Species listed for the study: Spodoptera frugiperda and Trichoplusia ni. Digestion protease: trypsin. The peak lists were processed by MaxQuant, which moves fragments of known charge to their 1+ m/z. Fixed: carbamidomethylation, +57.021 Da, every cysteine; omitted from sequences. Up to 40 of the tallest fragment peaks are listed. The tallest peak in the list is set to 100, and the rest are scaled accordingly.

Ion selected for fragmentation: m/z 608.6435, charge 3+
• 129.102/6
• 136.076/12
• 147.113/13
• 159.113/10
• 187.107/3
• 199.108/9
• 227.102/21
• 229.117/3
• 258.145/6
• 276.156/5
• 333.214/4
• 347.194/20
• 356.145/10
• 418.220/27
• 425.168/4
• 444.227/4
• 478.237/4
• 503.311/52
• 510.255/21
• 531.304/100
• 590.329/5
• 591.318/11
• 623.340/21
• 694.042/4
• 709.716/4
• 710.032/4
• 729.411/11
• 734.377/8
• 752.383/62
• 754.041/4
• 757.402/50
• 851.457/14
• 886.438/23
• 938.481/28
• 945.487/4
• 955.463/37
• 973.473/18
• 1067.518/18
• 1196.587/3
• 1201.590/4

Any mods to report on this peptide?
Yes, record deamidation on Q7.

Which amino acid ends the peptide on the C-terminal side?
Lysine (K)

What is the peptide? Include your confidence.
{"RFNIPEQ(+0.98)SVELYAEK": "99%"}

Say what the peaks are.
  147.11 y1 +K
  276.16 y2 +E
  347.19 y3 +A
  510.26 y4 +Y
  623.34 y5 +L
  752.38 y6 +E
  851.46 y7 +V
  938.48 y8 +S
  1067.52 y9 +Q(+0.98)
  1196.59 y10 +E
  418.22 b3 +RFN
  531.30 b4 +I
  757.40 b6 +PE
  886.44 b7 +Q(+0.98)
  973.47 b8 +S
  1201.59 b10 +VE
  129.10 y1-H2O
  258.15 y2-H2O
  734.38 y6-H2O
  955.46 b8-H2O
  478.24 b8-H2O 2+
  503.31 a4
  159.11 int SV-CO
  187.11 int SV
  199.11 int PE-CO
  227.10 int PE
  229.12 int VE
  356.15 int PEQ(+0.98)
  136.08 Y immonium

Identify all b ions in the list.
b3, b4, b6, b7, b8 and b10.

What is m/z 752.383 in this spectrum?
The peak at m/z 752.383 is y6: the last 6 residues (ELYAEK), charge 1+.

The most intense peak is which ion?
It is b4 at m/z 531.304: the first 4 residues (RFNI), charge 1+.